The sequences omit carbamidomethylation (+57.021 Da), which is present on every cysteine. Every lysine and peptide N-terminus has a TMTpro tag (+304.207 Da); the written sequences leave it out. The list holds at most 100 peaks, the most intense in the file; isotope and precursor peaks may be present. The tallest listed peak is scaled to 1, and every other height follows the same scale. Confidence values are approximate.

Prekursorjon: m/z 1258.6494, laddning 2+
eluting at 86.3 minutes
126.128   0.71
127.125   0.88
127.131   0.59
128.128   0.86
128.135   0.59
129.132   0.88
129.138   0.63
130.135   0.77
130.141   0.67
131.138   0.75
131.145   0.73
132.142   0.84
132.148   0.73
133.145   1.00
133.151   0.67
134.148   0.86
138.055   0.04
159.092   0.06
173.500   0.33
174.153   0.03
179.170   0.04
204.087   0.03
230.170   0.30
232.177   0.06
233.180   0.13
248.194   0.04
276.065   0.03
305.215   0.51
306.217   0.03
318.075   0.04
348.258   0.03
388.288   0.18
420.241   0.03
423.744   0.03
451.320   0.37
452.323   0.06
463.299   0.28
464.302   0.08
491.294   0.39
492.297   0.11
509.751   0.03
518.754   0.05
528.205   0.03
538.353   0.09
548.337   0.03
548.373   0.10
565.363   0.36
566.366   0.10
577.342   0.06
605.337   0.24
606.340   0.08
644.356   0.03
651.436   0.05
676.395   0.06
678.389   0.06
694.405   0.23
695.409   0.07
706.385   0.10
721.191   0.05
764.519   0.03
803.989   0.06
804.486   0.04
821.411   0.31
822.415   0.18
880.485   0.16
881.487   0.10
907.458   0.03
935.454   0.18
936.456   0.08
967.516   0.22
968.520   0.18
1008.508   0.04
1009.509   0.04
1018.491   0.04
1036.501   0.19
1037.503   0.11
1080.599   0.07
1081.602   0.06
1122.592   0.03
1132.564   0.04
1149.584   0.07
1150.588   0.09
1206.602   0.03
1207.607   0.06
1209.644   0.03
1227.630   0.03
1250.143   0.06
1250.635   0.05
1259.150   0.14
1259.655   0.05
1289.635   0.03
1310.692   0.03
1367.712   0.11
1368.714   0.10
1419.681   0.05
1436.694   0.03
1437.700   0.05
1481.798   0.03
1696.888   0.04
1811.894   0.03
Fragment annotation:
m/z 126.128: tag reporter
m/z 127.125: tag reporter
m/z 127.131: tag reporter
m/z 128.128: tag reporter
m/z 128.135: tag reporter
m/z 129.132: tag reporter
m/z 129.138: tag reporter
m/z 130.135: tag reporter
m/z 130.141: tag reporter
m/z 131.138: tag reporter
m/z 131.145: tag reporter
m/z 132.142: tag reporter
m/z 132.148: tag reporter
m/z 133.145: tag reporter
m/z 133.151: tag reporter
m/z 134.148: tag reporter
m/z 159.092: W immonium
m/z 305.215: whole tag
m/z 306.217: whole tag 13C
m/z 451.320: y1+
m/z 452.323: y1+ 13C
m/z 463.299: a1+
m/z 464.302: a1+ 13C
m/z 491.294: b1+
m/z 492.297: b1+ 13C
m/z 548.337: y2-NH3+
m/z 565.363: y2+
m/z 566.366: y2+ 13C
m/z 577.342: a2+
m/z 605.337: b2+
m/z 606.340: b2+ 13C
m/z 676.395: y3-H2O+
m/z 678.389: a3+
m/z 694.405: y3+
m/z 695.409: y3+ 13C
m/z 706.385: b3+
m/z 821.411: b4+
m/z 822.415: b4+ 13C
m/z 880.485: y4+
m/z 881.487: y4+ 13C
m/z 907.458: a5+
m/z 935.454: b5+
m/z 936.456: b5+ 13C
m/z 967.516: y5+
m/z 968.520: y5+ 13C
m/z 1008.508: a6+
m/z 1009.509: a6+ 13C
m/z 1018.491: b6-H2O+
m/z 1036.501: b6+
m/z 1037.503: b6+ 13C
m/z 1080.599: y6+
m/z 1081.602: y6+ 13C
m/z 1132.564: b7-NH3+
m/z 1149.584: b7+
m/z 1150.588: b7+ 13C
m/z 1206.602: b8+
m/z 1209.644: y7+
m/z 1250.143: parent-NH3++
m/z 1250.635: parent-NH3++ 13C
m/z 1289.635: b9-H2O+
m/z 1310.692: y8+
m/z 1367.712: y9+
m/z 1368.714: y9+ 13C
m/z 1419.681: b10-NH3+
m/z 1436.694: b10+
m/z 1437.700: b10+ 13C
Candidate: WNTDNTLGTEISWENK - 0.99
Calculated mass: 2515.2840 Da; Precursor mass error: +0.1 ppm; Explained intensity: 89%; Bonds covered: 15 of 15; From protein: Non-selective voltage-gated ion channel VDAC3 (Vdac3, Q9R1Z0); Order not shown by the fragments: none

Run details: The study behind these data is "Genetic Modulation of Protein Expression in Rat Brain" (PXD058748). The material is from Rattus norvegicus. Recorded for this sample: material: whole brain. The proteins underwent trypsin digestion. Recorded with HCD fragmentation (instrument: Orbitrap Fusion).